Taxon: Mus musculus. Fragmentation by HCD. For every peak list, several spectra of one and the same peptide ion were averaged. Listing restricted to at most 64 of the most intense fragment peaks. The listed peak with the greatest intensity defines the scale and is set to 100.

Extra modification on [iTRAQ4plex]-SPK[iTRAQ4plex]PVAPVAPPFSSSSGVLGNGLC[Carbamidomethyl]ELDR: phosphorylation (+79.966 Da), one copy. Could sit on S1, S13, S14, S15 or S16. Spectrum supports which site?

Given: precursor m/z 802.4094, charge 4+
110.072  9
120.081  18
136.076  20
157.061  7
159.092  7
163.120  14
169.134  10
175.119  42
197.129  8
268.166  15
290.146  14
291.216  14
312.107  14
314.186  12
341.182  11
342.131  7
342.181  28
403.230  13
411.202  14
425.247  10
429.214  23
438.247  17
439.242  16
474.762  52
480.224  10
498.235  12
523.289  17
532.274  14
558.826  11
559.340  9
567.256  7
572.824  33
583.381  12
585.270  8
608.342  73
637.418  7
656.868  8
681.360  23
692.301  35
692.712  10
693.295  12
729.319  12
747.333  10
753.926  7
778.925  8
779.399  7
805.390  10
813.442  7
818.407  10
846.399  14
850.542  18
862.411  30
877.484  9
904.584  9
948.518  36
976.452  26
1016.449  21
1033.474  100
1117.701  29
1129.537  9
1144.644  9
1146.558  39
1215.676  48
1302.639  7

Modification site S1, peptide [iTRAQ4plex]-S[Phospho]PK[iTRAQ4plex]PVAPVAPPFSSSSGVLGNGLC[Carbamidomethyl]ELDR. Ion evidence (b6^2 at 474.762, b9^2 at 608.342 and b9 at 1215.676) fits S1, not S13. There is a fit between b6^2 at 474.762, b9^2 at 608.342 and b9 at 1215.676 and S1, and none between b6^2 at 474.762, b9^2 at 608.342 and b9 at 1215.676 and S14. Supporting ion data: b6^2 at 474.762, b9^2 at 608.342 and b9 at 1215.676. Fit: S1, not S15.

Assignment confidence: 99%
Interpreted peaks: F immonium = 120.08, int PV-CO = 169.13, y1 = 175.12, int PV = 197.13, int PVA = 268.17, y2 = 290.15, b1 = 312.11, b3^2 = 341.18, int PPF = 342.18, y3 = 403.23, int PPFS = 429.21, b5^2 = 439.24, b6^2 = 474.76, b7^2 = 523.29, y4 = 532.27, b8^2 = 572.82, b3-H3PO4 = 583.38, b9^2 = 608.34, int PK[iTRAQ4plex]PVA = 637.42, b10^2 = 656.87, b3 = 681.36, y5 = 692.30, y5+i = 693.30, b12^2 = 778.93, y6 = 805.39, b13-H2O^2 = 813.44, b6-H3PO4 = 850.54, y7 = 862.41, b5 = 877.48, b6 = 948.52, y8 = 976.45, y9-NH3 = 1016.45, y9 = 1033.47, b9-H3PO4 = 1117.70, y10-NH3 = 1129.54, b8 = 1144.64, y10 = 1146.56, b9 = 1215.68, y12 = 1302.64